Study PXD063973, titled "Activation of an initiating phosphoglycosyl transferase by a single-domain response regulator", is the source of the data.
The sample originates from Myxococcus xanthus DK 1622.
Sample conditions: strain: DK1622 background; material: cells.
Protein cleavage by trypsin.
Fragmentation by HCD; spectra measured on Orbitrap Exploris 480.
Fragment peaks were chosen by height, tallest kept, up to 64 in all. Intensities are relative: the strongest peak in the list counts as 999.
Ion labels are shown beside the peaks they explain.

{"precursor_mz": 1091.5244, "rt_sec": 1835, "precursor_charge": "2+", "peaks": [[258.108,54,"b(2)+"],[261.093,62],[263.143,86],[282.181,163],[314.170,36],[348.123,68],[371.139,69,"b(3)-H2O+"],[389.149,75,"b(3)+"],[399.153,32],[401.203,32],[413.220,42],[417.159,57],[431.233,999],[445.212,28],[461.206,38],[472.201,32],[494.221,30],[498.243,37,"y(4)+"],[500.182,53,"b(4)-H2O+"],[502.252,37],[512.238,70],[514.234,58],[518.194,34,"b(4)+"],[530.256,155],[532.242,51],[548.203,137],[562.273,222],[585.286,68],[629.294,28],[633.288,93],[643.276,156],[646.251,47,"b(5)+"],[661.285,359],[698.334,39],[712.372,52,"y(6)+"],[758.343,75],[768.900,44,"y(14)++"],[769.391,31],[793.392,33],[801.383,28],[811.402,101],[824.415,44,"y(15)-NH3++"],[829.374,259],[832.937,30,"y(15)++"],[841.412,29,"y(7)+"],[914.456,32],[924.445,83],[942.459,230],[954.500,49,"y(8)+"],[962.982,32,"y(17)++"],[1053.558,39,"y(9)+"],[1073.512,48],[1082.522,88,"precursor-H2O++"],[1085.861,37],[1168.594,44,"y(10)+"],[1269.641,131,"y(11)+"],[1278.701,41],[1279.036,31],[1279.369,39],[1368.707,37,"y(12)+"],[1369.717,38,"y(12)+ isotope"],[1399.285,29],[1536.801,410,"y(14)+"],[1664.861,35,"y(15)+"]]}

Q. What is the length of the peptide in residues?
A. Its length is 19 residues.

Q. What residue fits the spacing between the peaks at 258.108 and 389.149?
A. It works out to 131.041, which fits methionine (M) (residue mass 131.040).

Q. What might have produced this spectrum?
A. EQMEQPAVTDVLELTHDAR
Assignment confidence: high, 99%

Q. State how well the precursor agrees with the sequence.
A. Expected m/z 1091.5259; deviation -1.4 ppm.

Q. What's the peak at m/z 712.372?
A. At m/z 712.372 the ion is y(6)+, which denotes the last 6 residues (LTHDAR), charge 1+.

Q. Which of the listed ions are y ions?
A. y4, y6, y7, y8, y9, y10, y11, y12, y14, y15 and y17.